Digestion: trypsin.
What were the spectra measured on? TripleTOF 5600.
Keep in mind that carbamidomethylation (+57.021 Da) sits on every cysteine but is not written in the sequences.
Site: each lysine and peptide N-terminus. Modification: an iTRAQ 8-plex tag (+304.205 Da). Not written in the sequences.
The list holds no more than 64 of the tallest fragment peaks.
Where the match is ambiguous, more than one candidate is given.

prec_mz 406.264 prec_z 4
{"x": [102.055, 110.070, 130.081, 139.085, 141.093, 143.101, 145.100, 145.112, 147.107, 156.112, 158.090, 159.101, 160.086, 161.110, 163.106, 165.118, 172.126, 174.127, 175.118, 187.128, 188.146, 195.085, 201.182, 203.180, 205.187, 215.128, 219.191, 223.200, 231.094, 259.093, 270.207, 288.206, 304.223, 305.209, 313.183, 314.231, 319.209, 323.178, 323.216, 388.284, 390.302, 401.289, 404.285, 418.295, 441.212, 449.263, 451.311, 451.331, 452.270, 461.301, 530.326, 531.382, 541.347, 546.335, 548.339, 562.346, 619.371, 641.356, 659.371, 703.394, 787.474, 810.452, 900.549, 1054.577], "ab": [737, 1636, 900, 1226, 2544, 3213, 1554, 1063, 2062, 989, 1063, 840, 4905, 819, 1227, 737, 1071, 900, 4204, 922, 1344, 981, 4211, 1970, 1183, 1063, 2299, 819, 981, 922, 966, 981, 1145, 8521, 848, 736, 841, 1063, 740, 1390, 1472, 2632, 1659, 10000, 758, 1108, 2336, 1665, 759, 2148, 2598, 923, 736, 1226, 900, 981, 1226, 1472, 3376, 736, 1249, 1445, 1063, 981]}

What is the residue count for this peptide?
It contains 8 residues.

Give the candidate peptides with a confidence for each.
1. LIKEELIR: 99%

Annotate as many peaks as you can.
102.055: E immonium; 158.090: y1-NH3; 175.118: y1; 288.206: y2; 390.302: a1; 401.289: y3; 418.295: b1; 530.326: y4; 531.382: b2; 546.335: y6++; 641.356: y5-H2O; 659.371: y5

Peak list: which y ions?
y1, y2, y3, y4, y5 and y6.